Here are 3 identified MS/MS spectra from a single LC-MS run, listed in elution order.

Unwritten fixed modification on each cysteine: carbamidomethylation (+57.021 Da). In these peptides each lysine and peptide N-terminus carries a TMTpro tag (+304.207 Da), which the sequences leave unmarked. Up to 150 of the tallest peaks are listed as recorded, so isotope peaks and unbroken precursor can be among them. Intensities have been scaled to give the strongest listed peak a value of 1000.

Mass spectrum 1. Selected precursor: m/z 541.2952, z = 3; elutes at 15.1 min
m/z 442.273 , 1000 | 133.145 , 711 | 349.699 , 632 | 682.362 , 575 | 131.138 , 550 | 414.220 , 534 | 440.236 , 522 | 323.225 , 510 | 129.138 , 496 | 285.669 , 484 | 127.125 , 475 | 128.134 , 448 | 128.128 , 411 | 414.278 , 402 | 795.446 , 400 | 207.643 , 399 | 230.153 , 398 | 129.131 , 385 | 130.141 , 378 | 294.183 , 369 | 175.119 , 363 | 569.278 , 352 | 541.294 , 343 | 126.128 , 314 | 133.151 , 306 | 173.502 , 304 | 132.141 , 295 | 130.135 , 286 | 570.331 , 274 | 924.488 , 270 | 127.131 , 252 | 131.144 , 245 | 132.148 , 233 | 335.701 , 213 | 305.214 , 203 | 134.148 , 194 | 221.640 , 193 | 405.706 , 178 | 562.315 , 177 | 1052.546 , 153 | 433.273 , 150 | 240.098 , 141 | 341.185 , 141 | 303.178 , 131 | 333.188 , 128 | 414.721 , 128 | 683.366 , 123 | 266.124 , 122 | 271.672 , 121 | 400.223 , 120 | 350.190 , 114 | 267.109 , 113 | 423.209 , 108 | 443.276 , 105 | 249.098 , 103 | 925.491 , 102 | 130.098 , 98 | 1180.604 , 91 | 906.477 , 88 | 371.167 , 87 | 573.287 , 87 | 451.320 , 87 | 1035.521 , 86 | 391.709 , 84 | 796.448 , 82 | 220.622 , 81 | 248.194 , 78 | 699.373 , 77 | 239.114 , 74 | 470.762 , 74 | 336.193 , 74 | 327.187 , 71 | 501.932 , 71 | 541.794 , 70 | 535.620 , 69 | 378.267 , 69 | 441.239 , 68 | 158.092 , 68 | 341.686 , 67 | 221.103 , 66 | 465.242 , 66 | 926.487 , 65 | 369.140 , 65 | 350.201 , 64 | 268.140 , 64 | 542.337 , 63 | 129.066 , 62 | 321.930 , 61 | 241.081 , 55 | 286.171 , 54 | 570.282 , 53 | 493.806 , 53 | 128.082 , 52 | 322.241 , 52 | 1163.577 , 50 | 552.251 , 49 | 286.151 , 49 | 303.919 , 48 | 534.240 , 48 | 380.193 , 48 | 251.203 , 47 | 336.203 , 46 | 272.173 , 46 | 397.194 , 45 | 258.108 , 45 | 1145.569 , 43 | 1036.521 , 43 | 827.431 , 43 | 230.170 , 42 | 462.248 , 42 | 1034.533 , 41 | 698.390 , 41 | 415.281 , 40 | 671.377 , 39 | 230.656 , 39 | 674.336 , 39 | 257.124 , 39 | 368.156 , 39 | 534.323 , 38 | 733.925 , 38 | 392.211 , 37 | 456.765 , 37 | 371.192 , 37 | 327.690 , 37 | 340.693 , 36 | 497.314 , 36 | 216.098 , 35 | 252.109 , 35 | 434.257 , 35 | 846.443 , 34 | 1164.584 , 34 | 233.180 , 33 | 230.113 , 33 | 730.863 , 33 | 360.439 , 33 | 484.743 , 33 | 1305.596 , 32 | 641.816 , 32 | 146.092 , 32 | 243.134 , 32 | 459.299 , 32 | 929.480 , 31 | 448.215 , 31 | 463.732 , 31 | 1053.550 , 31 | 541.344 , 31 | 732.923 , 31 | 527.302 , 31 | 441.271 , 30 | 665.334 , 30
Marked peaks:
- tag reporter, 126.13
- tag reporter, 127.13
- tag reporter, 127.13
- tag reporter, 128.13
- tag reporter, 128.13
- tag reporter, 129.13
- tag reporter, 129.14
- tag reporter, 130.14
- tag reporter, 130.14
- tag reporter, 131.14
- tag reporter, 131.14
- tag reporter, 132.14
- tag reporter, 132.15
- tag reporter, 133.15
- tag reporter, 133.15
- tag reporter, 134.15
- y1-NH3, 158.09
- y1, 175.12
- y3++, 220.62
- b1++, 221.64
- internal QE-CO, 230.11
- internal EH-CO, 239.11
- internal QE-H2O, 240.10
- internal EL, 243.13
- internal EH-H2O, 249.10
- internal QQ, 257.12
- internal QE, 258.11
- internal HQ, 266.12
- internal EH, 267.11
- b2++, 285.67
- y2-NH3, 286.15
- b2++ iso1, 286.17
- y2, 303.18
- intact tag, 305.21
- b3-H2O++, 340.69
- b3-NH3++, 341.19
- b3-NH3++ iso1, 341.69
- b3++, 349.70
- b3++ iso1, 350.20
- internal QEL, 371.19
- internal LEH, 380.19
- b4-NH3++, 405.71
- b4++, 414.22
- a1, 414.28
- b4++ iso1, 414.72
- a1 iso1, 415.28
- y3-NH3, 423.21
- y3, 440.24
- y3 iso1, 441.24
- b1, 442.27
- b1 iso1, 443.28
- b5-NH3++, 462.25
- b5++, 470.76
- b6++, 527.30
- precursor-NH3+++, 535.62
- precursor+++, 541.29
- y4-NH3, 552.25
- y4, 569.28
- y4 iso1, 570.28
- b2, 570.33
- y5-NH3, 665.33
- y5, 682.36
- y5 iso1, 683.37
- b3, 698.39
- y6, 795.45
- y6 iso1, 796.45
- b4, 827.43
- y7-H2O, 906.48
- y7, 924.49
- y7 iso1, 925.49
- y7 iso2, 926.49
- y8-H2O, 1034.53
- y8-NH3, 1035.52
- y8-NH3 iso1, 1036.52
- y8, 1052.55
- y8 iso1, 1053.55
- y9-NH3, 1163.58
- y9-NH3 iso1, 1164.58
- y9, 1180.60
Match: HQQELLEHQR
Probability correct: 0.99
Other possibilities: -
Formula: C63[13C]7H113N21[15N]2O21
Calculated mass: 1620.8657 Da
Order not shown by the fragments: none

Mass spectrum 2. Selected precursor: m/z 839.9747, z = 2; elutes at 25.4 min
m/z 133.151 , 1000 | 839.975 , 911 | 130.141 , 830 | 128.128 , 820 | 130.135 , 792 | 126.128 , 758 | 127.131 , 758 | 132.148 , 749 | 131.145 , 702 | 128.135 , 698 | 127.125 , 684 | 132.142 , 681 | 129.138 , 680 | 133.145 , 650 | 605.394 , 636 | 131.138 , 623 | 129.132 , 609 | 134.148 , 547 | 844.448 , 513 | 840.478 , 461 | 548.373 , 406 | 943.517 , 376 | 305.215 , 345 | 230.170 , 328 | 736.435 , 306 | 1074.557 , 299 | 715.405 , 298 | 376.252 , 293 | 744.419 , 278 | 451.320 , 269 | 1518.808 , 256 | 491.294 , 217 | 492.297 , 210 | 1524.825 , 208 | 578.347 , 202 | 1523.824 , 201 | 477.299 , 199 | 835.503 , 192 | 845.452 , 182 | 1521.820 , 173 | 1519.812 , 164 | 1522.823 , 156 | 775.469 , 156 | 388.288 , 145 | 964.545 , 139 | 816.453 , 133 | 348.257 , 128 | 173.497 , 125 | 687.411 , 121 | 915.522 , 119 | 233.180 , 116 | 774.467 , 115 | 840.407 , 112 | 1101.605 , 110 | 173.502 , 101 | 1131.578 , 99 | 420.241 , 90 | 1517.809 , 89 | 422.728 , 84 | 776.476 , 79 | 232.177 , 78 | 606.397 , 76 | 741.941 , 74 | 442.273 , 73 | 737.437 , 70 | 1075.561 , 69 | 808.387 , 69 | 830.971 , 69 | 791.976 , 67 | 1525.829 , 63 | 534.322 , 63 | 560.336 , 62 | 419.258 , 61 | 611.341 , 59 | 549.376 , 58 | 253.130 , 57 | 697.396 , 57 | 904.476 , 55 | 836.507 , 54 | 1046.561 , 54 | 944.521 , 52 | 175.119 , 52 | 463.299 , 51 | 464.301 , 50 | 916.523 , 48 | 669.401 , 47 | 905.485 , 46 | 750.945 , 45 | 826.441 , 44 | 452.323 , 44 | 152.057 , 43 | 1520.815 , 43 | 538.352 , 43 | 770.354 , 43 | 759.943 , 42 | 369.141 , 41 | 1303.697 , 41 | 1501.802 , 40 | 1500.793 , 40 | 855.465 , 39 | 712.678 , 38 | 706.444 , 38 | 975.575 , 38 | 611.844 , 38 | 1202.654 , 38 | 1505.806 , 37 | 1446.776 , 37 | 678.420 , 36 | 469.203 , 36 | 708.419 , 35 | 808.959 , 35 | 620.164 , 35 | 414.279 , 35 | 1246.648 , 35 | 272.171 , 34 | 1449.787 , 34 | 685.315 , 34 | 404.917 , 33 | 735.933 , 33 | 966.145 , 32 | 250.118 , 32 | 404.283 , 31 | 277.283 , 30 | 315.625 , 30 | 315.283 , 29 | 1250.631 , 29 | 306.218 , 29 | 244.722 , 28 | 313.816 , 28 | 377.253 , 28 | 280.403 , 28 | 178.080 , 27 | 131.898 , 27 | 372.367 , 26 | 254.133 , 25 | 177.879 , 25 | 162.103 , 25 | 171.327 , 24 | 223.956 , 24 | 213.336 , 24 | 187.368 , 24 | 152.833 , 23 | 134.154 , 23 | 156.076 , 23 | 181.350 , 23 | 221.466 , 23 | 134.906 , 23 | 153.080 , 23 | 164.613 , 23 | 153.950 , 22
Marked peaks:
- tag reporter, 126.13
- tag reporter, 127.13
- tag reporter, 127.13
- tag reporter, 128.13
- tag reporter, 128.14
- tag reporter, 129.13
- tag reporter, 129.14
- tag reporter, 130.14
- tag reporter, 130.14
- tag reporter, 131.14
- tag reporter, 131.15
- tag reporter, 132.14
- tag reporter, 132.15
- tag reporter, 133.15
- tag reporter, 133.15
- tag reporter, 134.15
- tag reporter, 134.15
- intact tag, 305.22
- intact tag iso1, 306.22
- a1, 348.26
- b1, 376.25
- b1 iso1, 377.25
- b5++, 422.73
- y1, 451.32
- y1 iso1, 452.32
- internal TTHE, 469.20
- b2, 477.30
- y2, 548.37
- y2 iso1, 549.38
- b3-H2O, 560.34
- b3, 578.35
- y3, 605.39
- y3 iso1, 606.40
- a4, 687.41
- b4-H2O, 697.40
- b4, 715.41
- y4, 736.44
- y4 iso1, 737.44
- a5, 816.45
- b5-H2O, 826.44
- precursor-H2O++, 830.97
- y5, 835.50
- y5 iso1, 836.51
- precursor++, 839.98
- precursor++ iso1, 840.48
- b5, 844.45
- b5 iso1, 845.45
- a6, 915.52
- a6 iso1, 916.52
- b6, 943.52
- b6 iso1, 944.52
- y6, 964.55
- a7, 1046.56
- b7, 1074.56
- b7 iso1, 1075.56
- y7, 1101.61
- b8, 1131.58
- y8, 1202.65
- y9, 1303.70
Match: ATTHEVMGPK
Probability correct: 0.99
Other possibilities: -
Formula: C61[13C]14H125N15[15N]4O21S
Calculated mass: 1677.9369 Da
Order not shown by the fragments: none

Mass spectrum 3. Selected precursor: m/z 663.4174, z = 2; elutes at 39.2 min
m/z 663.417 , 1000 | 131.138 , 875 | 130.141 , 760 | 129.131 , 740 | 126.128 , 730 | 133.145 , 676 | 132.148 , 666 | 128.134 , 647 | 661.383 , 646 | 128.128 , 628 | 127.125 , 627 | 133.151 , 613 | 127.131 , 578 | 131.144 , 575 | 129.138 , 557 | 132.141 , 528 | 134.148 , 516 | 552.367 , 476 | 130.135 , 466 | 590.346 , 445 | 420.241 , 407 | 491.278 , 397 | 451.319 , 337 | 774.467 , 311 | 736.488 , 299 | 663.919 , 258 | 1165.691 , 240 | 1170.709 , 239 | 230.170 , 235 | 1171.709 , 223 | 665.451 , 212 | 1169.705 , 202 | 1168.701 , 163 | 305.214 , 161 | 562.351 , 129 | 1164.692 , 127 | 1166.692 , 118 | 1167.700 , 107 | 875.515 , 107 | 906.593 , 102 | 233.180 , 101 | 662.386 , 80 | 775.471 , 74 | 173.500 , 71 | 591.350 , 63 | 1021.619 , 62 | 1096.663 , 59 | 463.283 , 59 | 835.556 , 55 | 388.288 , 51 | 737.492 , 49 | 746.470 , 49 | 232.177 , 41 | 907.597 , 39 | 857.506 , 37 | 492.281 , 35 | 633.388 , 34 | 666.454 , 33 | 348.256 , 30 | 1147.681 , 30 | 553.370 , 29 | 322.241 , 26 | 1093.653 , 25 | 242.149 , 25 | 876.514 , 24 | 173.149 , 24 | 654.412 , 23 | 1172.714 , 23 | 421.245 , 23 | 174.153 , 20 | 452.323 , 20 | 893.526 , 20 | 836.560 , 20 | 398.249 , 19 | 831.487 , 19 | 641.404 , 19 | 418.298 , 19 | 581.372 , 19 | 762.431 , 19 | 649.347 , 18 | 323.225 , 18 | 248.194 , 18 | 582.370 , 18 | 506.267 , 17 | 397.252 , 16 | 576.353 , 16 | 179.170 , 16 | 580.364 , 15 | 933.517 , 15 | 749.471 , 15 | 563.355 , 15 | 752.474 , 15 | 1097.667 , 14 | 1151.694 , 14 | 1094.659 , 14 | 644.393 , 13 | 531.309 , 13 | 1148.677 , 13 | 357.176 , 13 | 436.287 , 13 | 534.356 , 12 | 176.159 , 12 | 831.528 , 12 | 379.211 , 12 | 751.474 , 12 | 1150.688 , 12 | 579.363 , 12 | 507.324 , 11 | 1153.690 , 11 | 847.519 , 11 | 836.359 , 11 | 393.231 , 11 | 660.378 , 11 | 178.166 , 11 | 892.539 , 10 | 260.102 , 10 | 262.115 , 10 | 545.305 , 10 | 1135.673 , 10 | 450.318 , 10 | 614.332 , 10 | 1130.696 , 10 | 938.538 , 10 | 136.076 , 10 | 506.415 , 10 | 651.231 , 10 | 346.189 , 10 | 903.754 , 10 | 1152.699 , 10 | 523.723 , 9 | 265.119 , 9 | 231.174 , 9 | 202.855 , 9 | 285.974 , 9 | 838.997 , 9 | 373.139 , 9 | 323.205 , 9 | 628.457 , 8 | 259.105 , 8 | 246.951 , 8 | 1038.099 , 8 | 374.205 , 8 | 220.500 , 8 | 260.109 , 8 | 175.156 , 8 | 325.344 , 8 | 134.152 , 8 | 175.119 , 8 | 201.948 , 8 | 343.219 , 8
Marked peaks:
- tag reporter, 126.13
- tag reporter, 127.13
- tag reporter, 127.13
- tag reporter, 128.13
- tag reporter, 128.13
- tag reporter, 129.13
- tag reporter, 129.14
- tag reporter, 130.14
- tag reporter, 130.14
- tag reporter, 131.14
- tag reporter, 131.14
- tag reporter, 132.14
- tag reporter, 132.15
- tag reporter, 133.15
- tag reporter, 133.15
- tag reporter, 134.15
- tag reporter, 134.15
- internal AVA, 242.15
- intact tag, 305.21
- b1, 420.24
- b1 iso1, 421.25
- y1, 451.32
- y1 iso1, 452.32
- a2, 463.28
- b2, 491.28
- b2 iso1, 492.28
- y2-H2O, 534.36
- y2, 552.37
- y2 iso1, 553.37
- a3, 562.35
- a3 iso1, 563.36
- b3, 590.35
- b3 iso1, 591.35
- a4, 633.39
- precursor-H2O++, 654.41
- b4, 661.38
- b4 iso1, 662.39
- precursor++, 663.42
- precursor++ iso1, 663.92
- y3, 665.45
- y3 iso1, 666.45
- y4, 736.49
- y4 iso1, 737.49
- a5, 746.47
- b5, 774.47
- b5 iso1, 775.47
- y5, 835.56
- y5 iso1, 836.56
- a6, 847.52
- b6-H2O, 857.51
- b6, 875.52
- b6 iso1, 876.51
- y6, 906.59
- y6 iso1, 907.60
Match: DAVAITK
Probability correct: 0.99
Other possibilities: -
Formula: C47[13C]14H106N10[15N]4O17
Calculated mass: 1324.8211 Da
Order not shown by the fragments: none

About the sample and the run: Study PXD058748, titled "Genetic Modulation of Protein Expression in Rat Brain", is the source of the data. The sample originates from Rattus norvegicus. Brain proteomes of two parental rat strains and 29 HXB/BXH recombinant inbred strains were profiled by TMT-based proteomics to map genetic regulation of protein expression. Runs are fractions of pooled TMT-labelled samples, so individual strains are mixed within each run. Sample details: material: whole brain. Digested with trypsin. The measurements used Orbitrap Fusion as the mass spectrometer and HCD for fragmentation.